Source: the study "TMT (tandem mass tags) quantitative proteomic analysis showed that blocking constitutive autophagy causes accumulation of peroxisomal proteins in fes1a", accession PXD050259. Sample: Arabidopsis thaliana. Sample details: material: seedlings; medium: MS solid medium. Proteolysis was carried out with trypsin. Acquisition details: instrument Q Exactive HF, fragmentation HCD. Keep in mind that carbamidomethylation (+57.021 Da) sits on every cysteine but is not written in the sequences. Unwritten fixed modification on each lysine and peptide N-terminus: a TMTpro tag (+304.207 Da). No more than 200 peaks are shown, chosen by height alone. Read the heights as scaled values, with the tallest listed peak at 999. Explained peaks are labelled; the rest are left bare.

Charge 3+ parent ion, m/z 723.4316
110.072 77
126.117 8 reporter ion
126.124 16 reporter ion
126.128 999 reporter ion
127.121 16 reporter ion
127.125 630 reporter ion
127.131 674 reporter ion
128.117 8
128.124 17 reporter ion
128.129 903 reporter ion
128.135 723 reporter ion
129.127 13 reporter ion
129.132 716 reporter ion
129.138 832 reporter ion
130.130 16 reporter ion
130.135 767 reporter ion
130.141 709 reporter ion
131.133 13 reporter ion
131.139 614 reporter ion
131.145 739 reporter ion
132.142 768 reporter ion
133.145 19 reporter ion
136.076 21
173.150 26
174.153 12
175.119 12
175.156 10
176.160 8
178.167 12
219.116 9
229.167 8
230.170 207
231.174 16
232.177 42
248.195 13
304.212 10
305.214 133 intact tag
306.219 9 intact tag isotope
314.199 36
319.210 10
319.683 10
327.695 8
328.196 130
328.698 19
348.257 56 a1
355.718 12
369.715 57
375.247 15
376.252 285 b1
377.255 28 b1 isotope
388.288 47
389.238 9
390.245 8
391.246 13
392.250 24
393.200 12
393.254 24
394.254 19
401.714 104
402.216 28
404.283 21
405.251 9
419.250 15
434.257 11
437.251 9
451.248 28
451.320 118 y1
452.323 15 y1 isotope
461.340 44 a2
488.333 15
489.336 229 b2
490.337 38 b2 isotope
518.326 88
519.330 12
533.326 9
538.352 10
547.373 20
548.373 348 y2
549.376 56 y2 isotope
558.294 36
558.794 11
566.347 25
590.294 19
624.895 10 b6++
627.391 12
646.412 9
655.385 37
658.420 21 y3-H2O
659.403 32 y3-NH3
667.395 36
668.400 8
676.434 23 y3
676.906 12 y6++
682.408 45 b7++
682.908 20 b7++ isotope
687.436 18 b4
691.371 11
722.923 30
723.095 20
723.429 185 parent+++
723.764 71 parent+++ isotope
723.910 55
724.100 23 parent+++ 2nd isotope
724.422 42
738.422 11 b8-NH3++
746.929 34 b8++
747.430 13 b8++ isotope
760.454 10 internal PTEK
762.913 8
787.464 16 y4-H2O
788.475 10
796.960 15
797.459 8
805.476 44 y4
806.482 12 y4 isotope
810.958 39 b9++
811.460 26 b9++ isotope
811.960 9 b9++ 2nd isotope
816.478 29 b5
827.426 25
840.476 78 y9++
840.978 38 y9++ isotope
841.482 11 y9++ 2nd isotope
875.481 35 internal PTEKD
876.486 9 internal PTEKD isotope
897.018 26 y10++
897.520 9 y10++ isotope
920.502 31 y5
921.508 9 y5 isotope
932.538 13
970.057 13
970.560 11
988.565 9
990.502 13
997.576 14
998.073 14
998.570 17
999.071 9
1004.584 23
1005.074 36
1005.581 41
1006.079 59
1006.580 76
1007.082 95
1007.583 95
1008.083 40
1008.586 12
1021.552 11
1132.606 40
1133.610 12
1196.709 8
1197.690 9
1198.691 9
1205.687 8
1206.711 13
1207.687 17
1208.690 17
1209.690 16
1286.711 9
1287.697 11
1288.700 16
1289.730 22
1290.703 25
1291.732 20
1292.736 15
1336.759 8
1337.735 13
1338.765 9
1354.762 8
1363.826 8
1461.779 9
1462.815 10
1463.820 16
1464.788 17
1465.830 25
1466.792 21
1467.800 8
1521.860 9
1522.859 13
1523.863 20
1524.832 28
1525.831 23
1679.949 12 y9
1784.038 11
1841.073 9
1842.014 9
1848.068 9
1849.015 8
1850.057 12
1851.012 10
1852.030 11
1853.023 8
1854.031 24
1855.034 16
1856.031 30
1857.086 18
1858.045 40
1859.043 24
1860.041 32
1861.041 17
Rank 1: ALPTEKDEQPK (0.99)
Modifications: only the fixed ones
Monoisotopic mass: 2167.2670 Da
Precursor error: +2.7 ppm
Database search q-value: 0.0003
Neutral mass: 2167.273 Da
Order taken from the database: P3-T4